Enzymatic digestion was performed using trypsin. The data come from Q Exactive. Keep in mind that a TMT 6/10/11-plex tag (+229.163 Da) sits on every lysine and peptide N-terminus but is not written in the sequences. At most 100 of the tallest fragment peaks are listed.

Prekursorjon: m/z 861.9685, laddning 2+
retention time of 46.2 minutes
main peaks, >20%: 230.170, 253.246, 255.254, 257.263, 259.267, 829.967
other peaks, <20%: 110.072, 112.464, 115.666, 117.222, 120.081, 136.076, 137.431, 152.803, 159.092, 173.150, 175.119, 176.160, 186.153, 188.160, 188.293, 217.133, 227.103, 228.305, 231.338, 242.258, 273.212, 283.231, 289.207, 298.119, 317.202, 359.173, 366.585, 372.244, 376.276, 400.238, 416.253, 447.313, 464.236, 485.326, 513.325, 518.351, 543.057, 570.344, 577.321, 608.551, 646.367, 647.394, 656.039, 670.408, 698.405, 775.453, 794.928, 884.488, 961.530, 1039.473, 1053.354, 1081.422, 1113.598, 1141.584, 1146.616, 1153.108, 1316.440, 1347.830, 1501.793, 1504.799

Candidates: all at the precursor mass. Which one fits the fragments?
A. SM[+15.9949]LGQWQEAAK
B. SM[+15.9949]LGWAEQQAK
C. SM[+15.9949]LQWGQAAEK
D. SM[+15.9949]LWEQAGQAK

A, which is SM[+15.9949]LGQWQEAAK. In terms of matched b and y ions, the counts are 10 for A, 6 for B, 7 for C and 7 for D.

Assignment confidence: 99%
Peak identities: Imm-W 159.092, tag ion 230.170, a1 289.207, b1 317.202, y1 376.276, b2-CH4SO 400.238, y2 447.313, b2 464.236, b3-CH4SO 513.325, y3 518.351, b4-CH4SO 570.344, b3 577.321, y4 647.394, b5-CH4SO 698.405, y5 775.453, parent-CH4SO²⁺ 829.967, b6-CH4SO 884.488, y6 961.530, b8-CH4SO 1141.584, y8 1146.616